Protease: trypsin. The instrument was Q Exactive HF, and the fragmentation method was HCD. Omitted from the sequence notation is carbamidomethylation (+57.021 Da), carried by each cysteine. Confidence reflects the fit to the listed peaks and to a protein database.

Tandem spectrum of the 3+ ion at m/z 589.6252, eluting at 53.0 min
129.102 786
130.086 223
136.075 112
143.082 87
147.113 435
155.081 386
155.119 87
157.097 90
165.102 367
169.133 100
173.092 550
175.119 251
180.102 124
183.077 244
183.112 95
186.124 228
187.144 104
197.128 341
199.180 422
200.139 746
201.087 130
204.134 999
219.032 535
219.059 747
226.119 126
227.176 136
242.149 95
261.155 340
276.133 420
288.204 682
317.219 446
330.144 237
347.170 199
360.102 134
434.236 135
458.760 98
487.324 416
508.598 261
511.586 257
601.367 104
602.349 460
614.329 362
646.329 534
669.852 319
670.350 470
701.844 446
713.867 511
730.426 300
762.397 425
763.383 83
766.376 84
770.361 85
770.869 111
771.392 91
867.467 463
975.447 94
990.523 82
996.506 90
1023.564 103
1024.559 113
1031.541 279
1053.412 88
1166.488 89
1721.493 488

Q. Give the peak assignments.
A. y1 (147.113) | y2 (204.134) | y3 (317.219) | y5 (487.324) | y6 (602.349) | y9^2 (458.760) | y10 (1031.541) | y12^2 (646.329) | b2 (201.087) | y1-18 (129.102) | y1-17 (130.086) | y2-18 (186.124) | y12-64^2 (614.329) | y13-17^2 (701.844) | b2-18 (183.077) | b3-18 (330.144) | a2 (173.092) | int. AFQ (347.170)

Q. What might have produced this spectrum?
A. EAFQLM(ox)DADKDGIIGK
Certainty: firm, 99%
Further peaks fit a co-eluting peptide: AAVPSGASTGVHEALELR (3+, m/z 588.98): b2 (143.082) | y1 (175.119) | b3 (242.149) | y2 (288.204) | y5 (601.367) | y7 (867.467) | y9 (1023.564)